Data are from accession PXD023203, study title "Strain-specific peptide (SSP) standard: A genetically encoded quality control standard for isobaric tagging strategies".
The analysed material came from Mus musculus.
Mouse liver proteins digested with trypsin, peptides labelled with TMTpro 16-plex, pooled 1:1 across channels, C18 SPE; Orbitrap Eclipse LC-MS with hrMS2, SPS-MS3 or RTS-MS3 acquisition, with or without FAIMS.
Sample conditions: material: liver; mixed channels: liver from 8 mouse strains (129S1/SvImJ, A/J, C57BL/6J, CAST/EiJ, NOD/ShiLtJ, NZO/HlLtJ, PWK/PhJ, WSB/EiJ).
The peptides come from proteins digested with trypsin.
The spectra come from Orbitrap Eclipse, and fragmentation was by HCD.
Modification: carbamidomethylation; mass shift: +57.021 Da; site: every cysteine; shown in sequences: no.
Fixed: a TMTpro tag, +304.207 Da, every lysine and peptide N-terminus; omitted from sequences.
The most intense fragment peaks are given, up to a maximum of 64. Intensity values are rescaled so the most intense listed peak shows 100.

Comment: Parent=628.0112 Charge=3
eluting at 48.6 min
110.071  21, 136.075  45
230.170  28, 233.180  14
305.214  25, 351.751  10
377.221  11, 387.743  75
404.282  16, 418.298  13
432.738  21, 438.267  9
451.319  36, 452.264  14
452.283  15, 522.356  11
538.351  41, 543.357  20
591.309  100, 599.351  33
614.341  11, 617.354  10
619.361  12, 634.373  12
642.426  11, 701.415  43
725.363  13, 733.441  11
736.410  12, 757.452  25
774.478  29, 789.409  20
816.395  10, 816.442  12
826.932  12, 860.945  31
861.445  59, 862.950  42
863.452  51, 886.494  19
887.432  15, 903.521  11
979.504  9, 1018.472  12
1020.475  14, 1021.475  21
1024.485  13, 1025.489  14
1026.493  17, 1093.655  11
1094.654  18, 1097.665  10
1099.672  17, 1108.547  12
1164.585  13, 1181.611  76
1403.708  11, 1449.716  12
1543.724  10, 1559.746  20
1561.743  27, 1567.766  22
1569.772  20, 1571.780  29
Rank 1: VRVDEYDYSK
Match confidence: very strong
Other contenders: none found
Modifications: only the fixed ones; Chemical formula: C72[13C]14H134N16[15N]4O26; Theoretical neutral mass: 1881.0129 Da; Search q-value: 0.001; Precursor neutral mass: 1881.012 Da
Annotated peaks: {"Y immonium": 136.075, "intact tag": 305.214, "b4++": 387.743, "b1": 404.282, "y1": 451.319, "b5++": 452.264, "y2": 538.351, "b2-NH3": 543.357, "b7++": 591.309, "b3-NH3": 642.426, "y3": 701.415, "b4-NH3": 757.452, "b4": 774.478, "y4": 816.442, "b5-NH3": 886.494, "b5": 903.521, "y5": 979.504, "y6": 1108.547, "b7-NH3": 1164.585, "b7": 1181.611}